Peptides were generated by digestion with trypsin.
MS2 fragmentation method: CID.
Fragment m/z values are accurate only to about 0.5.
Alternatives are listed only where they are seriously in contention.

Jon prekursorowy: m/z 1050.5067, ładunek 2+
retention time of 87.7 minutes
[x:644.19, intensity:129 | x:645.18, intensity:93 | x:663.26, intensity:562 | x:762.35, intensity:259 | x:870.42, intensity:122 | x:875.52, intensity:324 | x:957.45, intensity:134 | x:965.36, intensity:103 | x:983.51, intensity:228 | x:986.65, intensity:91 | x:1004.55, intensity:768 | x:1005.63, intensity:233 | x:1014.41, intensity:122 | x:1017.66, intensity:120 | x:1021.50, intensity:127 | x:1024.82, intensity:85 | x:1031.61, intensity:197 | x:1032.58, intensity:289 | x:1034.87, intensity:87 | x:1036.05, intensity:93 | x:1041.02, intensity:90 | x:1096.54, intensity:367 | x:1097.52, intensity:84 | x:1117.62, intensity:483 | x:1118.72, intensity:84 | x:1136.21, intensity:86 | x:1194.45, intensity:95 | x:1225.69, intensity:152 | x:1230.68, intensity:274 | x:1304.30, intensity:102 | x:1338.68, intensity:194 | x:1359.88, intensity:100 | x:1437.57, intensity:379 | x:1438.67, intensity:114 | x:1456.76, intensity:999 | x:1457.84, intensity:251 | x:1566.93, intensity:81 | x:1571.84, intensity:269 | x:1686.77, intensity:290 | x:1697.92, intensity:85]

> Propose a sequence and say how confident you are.
ADQVDDPELIELVEMEVR
Confidence: 99%

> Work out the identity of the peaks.
663.26 y5; 762.35 y6; 875.52 y7; 1004.55 y8; 1117.62 y9; 1230.68 y10; 1359.88 y11; 1456.76 y12; 1571.84 y13; 1686.77 y14; 957.45 y16++; 644.19 b6; 870.42 b8; 983.51 b9; 1096.54 b10; 1225.69 b11; 1338.68 b12; 1437.57 b13; 1697.92 b15; 965.36 b9-H2O; 1005.63 y8 iso1; 1097.52 b10 iso1; 1118.72 y9 iso1; 1438.67 b13 iso1; 1457.84 y12 iso1

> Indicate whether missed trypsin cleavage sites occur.
It has none.

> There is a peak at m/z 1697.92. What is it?
That's b15 at m/z 1697.92, in other words the first 15 residues (ADQVDDPELIELVEM), charge 1+.